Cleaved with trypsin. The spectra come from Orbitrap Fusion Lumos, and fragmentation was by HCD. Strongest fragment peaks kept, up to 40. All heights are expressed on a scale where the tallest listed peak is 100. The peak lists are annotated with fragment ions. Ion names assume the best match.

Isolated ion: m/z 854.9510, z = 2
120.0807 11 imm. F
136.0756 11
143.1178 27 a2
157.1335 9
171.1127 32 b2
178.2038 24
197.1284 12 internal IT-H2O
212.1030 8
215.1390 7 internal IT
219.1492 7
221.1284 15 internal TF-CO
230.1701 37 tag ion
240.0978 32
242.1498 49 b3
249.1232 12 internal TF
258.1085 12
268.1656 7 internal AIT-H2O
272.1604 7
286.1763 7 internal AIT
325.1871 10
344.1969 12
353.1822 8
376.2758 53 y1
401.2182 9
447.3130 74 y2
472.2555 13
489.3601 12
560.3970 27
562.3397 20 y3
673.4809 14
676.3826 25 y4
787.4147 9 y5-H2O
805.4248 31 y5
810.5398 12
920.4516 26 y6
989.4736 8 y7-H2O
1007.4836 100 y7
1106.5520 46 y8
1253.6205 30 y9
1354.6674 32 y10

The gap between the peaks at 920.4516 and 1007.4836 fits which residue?
Measured gap 87.0320 versus residue mass 87.0320: a match to serine (S).

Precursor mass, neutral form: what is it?
1707.887 Da, which is the difference m/z − 1.00728 multiplied by 2.

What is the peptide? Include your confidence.
1. GLAITFVSDENDAK[+229.1629] | 99%

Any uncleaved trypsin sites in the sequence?
Count: 0.

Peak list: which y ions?
y1, y2, y3, y4, y5, y6, y7, y8, y9 and y10.

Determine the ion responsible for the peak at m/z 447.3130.
Ion: y2. m/z: 447.3130. Corresponds to the last 2 residues (AK), charge 1+.

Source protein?
Spliceosome RNA helicase Ddx39b (Ddx39b, Q9Z1N5), residues 385 to 398.